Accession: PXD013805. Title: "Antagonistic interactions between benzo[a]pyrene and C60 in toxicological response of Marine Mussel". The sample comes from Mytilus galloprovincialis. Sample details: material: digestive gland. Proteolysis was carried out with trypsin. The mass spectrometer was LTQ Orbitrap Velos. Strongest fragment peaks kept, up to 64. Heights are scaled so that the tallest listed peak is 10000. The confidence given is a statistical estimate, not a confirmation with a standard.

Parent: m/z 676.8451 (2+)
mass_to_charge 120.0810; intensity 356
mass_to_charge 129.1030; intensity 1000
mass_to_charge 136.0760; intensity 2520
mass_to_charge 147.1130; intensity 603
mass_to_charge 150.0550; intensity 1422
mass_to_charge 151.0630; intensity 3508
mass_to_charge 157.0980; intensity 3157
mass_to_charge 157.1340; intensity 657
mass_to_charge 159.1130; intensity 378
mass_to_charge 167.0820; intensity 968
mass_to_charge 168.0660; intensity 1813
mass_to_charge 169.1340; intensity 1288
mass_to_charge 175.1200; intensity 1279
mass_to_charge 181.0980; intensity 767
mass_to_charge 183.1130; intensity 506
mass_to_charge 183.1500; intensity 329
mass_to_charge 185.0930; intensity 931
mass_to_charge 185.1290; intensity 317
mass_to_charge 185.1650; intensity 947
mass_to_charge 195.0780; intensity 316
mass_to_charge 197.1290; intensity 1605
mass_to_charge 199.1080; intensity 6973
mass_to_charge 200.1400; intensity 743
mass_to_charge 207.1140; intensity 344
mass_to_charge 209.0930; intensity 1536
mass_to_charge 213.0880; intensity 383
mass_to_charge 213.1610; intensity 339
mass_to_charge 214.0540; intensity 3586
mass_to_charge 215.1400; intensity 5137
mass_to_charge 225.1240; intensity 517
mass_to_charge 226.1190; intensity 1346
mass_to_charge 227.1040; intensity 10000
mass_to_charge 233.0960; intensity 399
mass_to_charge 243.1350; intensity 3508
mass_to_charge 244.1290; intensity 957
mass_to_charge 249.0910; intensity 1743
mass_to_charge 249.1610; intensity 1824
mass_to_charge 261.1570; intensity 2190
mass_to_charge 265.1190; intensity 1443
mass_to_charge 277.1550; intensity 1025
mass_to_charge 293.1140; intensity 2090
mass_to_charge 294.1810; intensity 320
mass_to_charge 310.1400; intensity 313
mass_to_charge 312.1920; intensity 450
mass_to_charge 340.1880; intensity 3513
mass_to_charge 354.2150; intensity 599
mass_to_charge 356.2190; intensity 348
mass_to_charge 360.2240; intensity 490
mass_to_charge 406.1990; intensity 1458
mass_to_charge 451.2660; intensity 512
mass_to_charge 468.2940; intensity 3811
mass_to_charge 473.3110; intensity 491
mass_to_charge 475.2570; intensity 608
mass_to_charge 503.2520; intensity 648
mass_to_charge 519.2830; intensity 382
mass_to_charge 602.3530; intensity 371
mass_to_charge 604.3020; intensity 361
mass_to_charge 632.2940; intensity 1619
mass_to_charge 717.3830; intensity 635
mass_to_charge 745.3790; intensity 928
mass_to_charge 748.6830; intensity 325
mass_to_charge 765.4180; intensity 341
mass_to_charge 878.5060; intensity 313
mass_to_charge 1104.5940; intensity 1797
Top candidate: TM[Oxidation]PELYELVNK
Confidence: highly likely, 90%
Theoretical neutral mass: 1351.6694 Da
Matched peaks:
immonium Y: 136.0760
y2: 261.1570
y9: 1104.5940
b2: 249.0910
y1-H2O: 129.1030
y2-NH3: 244.1290
b2-CH4SO: 185.0930
y1: 147.1130
y4: 473.3110
y3: 360.2240
y5: 602.3530
y6: 765.4180
y7: 878.5060